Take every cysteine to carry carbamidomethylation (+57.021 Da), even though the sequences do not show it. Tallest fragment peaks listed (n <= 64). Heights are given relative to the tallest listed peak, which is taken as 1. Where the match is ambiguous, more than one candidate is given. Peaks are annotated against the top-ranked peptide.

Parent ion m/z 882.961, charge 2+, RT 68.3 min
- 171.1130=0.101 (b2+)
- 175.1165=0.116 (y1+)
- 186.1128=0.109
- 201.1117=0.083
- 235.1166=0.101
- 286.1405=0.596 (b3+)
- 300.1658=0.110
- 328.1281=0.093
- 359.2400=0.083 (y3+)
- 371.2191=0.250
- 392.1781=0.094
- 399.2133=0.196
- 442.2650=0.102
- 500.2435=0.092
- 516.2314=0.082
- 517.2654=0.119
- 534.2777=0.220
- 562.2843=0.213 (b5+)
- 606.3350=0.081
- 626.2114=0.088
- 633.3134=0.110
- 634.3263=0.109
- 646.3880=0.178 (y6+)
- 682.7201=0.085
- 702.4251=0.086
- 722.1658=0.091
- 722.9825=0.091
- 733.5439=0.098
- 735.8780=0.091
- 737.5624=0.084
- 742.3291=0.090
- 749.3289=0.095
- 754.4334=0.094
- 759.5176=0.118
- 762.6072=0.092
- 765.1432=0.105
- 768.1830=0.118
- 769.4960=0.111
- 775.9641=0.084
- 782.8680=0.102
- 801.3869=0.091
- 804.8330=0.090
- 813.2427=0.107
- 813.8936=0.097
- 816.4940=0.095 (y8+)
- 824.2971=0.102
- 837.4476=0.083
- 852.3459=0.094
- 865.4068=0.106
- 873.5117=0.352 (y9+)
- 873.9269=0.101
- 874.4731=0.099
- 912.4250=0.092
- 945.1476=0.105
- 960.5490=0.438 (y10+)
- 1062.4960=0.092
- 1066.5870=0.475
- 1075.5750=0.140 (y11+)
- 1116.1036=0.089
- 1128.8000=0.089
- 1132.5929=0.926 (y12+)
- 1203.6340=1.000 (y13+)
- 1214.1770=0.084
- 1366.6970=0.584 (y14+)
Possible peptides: {"VADLYAGDSGGLSSLLAR": "confident"}
Modifications: none; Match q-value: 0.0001; Taxon: Toxoplasma gondii; Residues the ladder does not order: V1-A2, G11-L12, S13-L15, L16-A17

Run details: Sample: Toxoplasma gondii ME49. The sample: extract: streptavidin enrichment of biotinylated proteins, in-gel tryptic digest. Protease used: trypsin.